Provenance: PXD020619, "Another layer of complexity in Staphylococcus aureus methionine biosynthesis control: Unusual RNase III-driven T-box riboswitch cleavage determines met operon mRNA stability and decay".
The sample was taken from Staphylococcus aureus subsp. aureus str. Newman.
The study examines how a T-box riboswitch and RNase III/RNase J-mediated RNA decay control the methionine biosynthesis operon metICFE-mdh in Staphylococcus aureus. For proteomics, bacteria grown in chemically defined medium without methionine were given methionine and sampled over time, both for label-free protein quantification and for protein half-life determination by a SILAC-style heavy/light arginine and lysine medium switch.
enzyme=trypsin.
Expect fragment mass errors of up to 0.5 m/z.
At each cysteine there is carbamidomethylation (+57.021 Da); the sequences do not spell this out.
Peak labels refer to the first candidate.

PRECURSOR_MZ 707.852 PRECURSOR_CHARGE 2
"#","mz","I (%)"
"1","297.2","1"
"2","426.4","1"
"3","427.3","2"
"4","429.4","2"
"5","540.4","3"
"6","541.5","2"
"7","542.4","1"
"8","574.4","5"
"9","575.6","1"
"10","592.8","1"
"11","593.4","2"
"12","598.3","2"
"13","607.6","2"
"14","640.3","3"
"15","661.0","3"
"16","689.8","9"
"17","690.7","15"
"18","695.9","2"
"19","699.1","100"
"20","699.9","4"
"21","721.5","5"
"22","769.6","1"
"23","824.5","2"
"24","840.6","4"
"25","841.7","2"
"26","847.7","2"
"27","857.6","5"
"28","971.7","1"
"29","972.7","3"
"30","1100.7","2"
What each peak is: 540.4 = b4-H2O | 574.4 = y4 | 575.6 = y4 isotope | 699.1 = prec-H2O(2+) | 721.5 = y5 | 840.6 = y6-NH3 | 857.6 = y6 | 972.7 = y7
What it could be:
1. QWQDK[+8.0142]FFNQR[+10.0083] (99%)
Calculated monoisotopic mass: 1413.6909 Da; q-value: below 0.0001; From protein: Acetolactate synthase (ilvB, A0A0H3K9N7); Residues: 506-515